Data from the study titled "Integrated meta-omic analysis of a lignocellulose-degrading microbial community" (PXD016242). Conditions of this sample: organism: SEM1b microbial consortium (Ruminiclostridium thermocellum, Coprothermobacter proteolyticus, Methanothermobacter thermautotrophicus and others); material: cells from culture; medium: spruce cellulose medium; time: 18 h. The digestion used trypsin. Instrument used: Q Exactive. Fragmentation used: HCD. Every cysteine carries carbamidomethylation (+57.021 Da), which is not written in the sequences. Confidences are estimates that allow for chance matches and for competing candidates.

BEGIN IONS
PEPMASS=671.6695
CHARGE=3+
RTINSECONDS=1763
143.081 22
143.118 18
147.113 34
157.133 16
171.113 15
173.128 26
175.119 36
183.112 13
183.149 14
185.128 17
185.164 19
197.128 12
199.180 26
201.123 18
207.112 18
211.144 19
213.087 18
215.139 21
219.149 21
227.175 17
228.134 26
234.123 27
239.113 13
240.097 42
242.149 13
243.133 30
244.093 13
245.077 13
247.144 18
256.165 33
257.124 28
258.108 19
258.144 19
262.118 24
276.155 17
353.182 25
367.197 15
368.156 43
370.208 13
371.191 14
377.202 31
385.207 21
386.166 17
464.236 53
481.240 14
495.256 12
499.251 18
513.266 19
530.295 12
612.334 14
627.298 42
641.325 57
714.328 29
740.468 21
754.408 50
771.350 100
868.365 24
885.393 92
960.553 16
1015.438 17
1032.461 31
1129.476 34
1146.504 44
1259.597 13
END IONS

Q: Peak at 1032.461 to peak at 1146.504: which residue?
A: The match is asparagine (N): gap 114.043, residue mass 114.043.

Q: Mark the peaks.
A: y1 +K at 147.11; y2 +E at 276.16; y3 +T at 377.20; y4 +S at 464.24; y5 +Y at 627.30; y6 +S at 714.33; y7 +G at 771.35; y8 +N at 885.39; y9 +F at 1032.46; y10 +N at 1146.50; y11 +L at 1259.60; b2 +AA at 143.08; b3 +I at 256.17; b4 +E at 385.21; b5 +Q at 513.27; b6 +Q at 641.33; b7 +L at 754.41; y2-H2O at 258.14; y8-NH3 at 868.37; y9-NH3 at 1015.44; y10-NH3 at 1129.48; b4-H2O at 367.20; b5-H2O at 495.26; internal AI-CO at 157.13; internal AI at 185.13; internal LL-CO at 199.18; internal IE-CO at 215.14; internal LL at 227.18; internal LN at 228.13; internal NF-CO at 234.12; internal EQ-H2O at 240.10; internal QL at 242.15; internal IE at 243.13; internal QQ at 257.12; internal EQ at 258.11; internal NF at 262.12; internal IEQ-H2O at 353.18; internal EQQ-H2O at 368.16; internal QQL at 370.21; internal IEQ at 371.19; internal EQQ at 386.17; internal IEQQ at 499.25

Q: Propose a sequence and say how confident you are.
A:
1. AAIEQQLLNFNGSYSTEK	99%

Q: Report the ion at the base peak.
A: The annotation at m/z 771.350 is y7, which stands for the last 7 residues (GSYSTEK), charge 1+.